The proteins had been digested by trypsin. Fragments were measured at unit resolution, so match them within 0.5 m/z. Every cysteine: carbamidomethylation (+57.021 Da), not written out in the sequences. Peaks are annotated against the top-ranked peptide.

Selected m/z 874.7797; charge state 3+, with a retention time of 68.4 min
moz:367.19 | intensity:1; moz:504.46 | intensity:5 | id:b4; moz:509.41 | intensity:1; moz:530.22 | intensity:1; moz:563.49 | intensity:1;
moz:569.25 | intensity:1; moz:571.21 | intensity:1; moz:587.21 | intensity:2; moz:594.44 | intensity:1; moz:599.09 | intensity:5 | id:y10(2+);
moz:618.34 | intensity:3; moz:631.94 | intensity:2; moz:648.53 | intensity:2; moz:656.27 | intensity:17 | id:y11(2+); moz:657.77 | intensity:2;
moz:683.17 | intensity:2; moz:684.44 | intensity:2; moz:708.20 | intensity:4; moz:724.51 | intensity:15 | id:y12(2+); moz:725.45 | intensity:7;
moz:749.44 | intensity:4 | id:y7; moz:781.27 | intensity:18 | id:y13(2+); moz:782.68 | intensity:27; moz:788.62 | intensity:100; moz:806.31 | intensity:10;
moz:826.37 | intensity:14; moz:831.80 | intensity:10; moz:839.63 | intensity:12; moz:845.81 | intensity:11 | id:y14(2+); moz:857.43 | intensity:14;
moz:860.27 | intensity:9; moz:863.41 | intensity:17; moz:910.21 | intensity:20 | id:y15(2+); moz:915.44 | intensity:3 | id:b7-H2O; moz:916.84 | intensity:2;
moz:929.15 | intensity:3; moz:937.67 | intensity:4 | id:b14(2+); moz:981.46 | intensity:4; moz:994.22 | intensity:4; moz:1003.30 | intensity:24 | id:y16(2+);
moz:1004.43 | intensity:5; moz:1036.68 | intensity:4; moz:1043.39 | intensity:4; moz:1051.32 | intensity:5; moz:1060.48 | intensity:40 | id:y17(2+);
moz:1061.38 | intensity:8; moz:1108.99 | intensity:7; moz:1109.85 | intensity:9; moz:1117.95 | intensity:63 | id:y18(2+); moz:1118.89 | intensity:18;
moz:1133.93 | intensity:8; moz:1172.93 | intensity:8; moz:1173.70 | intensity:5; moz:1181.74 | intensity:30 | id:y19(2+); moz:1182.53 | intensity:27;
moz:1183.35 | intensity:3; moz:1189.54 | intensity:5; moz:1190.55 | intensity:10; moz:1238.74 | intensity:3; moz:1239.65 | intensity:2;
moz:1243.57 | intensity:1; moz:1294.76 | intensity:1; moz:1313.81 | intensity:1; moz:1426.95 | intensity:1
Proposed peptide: FIKDNWEELHNRYQGGFLISR
P(correct): 99%
Modifications: none; Chemical formula: C120H176N34O33; Monoisotopic mass: 2621.3139 Da; Intensity explained: 40%; Backbone bonds with an ion: 11 of 20; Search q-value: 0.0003; Neutral mass: 2621.317 Da; Order taken from the database: F1-I2, R12-Q14, G15-R21